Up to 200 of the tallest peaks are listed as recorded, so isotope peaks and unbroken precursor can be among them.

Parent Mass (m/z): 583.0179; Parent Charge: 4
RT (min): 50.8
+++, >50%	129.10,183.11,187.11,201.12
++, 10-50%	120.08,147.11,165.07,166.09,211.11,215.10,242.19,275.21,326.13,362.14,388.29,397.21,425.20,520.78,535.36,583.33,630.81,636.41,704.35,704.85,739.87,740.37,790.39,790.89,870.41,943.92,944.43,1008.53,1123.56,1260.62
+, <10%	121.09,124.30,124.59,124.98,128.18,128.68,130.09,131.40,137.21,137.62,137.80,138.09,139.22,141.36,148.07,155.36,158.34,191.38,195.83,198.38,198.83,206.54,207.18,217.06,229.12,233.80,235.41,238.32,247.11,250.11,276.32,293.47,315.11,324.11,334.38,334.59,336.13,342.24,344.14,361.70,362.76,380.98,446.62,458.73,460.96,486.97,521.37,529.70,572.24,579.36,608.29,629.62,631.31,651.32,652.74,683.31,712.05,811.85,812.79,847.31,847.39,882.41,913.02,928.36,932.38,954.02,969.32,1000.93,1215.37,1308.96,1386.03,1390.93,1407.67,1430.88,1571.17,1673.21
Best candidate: EVDVM[Oxidation]C[Carbamidomethyl]TAFHDNEETFLKK - 99%
Molecular formula: C100H153N25O35S2
Calculated monoisotopic mass: 2328.0402 Da
Organism: Homo sapiens
Order not shown by the fragments: E1-V2, N12-E14
Peak annotations:
imm F	120.08
y1-H2O	129.10
y1-NH3	130.09
y1	147.11
int VD-CO	187.11
a2	201.12
b2-H2O	211.11
int VD	215.10
b2	229.12
int LK	242.19
int VM[Oxidation]	247.11
y2	275.21
b3-H2O	326.13
b3	344.14
int DVM[Oxidation]	362.14
y3	388.29
b4-H2O	425.20
y4	535.36
b5-H2O	572.24
y15+++	629.62
y10++	630.81
y10++ isotope	631.31
y5	636.41
y11++	704.35
y11++ isotope	704.85
y12++	739.87
y12++ isotope	740.37
y13++	790.39
y13++ isotope	790.89
y14++	870.41
y15++	943.92
y15++ isotope	944.43
y8	1008.53
y9	1123.56
y10	1260.62

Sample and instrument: Species: Homo sapiens. Recorded for this sample: clinical group: histologically normal; time: fetal; material: gut; extract: basic reversed-phase peptide fractionation; method: basic reversed-phase fractionation, LTQ Orbitrap Elite; fraction: 05. The data were collected using HCD fragmentation.